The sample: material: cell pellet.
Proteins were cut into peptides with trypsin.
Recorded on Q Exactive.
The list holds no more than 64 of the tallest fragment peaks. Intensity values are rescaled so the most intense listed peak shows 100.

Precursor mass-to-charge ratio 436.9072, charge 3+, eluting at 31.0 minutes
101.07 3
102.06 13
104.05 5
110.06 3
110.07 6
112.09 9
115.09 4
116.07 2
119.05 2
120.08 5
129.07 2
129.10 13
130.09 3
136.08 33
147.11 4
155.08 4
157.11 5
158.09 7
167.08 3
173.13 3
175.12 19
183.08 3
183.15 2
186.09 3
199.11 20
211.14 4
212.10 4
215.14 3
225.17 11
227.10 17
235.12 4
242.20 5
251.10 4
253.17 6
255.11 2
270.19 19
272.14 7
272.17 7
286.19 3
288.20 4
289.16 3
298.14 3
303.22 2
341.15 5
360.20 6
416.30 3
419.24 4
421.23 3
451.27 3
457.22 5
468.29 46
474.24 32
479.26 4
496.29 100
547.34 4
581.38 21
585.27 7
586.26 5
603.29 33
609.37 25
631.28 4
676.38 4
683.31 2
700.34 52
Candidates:
  RLPELPENANR: very high, 99%
Chemical formula: C55H93N19O18; Monoisotopic mass: 1307.6946 Da; Explained intensity: 74%; Bond coverage: 8 of 10; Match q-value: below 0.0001
Peak identities:
101.07 3 ?
102.06 13 Imm-E
104.05 5 ?
110.06 3 ?
110.07 6 ?
112.09 9 Imm-R-NH3
115.09 4 ?
116.07 2 ?
119.05 2 ?
120.08 5 ?
129.07 2 ?
129.10 13 ?
130.09 3 ?
136.08 33 ?
147.11 4 ?
155.08 4 ?
157.11 5 y1-H2O
158.09 7 y1-NH3
167.08 3 ?
173.13 3 ?
175.12 19 y1
183.08 3 ?
183.15 2 internal LP-CO
186.09 3 internal NA
199.11 20 internal PE-CO
211.14 4 internal LP
212.10 4 ?
215.14 3 ?
225.17 11 ?
227.10 17 internal PE
235.12 4 ?
242.20 5 a2
251.10 4 ?
253.17 6 b2-NH3
255.11 2 ?
270.19 19 b2
272.14 7 y2-NH3
272.17 7 ?
286.19 3 ?
288.20 4 ?
289.16 3 y2
298.14 3 ?
303.22 2 ?
341.15 5 internal PEN
360.20 6 y3
416.30 3 ?
419.24 4 ?
421.23 3 ?
451.27 3 ?
457.22 5 y4-NH3
468.29 46 a4
474.24 32 y4
479.26 4 b4-NH3
496.29 100 b4
547.34 4 ?
581.38 21 a5
585.27 7 y5-H2O
586.26 5 y5-NH3
603.29 33 y5
609.37 25 b5
631.28 4 ?
676.38 4 ?
683.31 2 y6-NH3
700.34 52 y6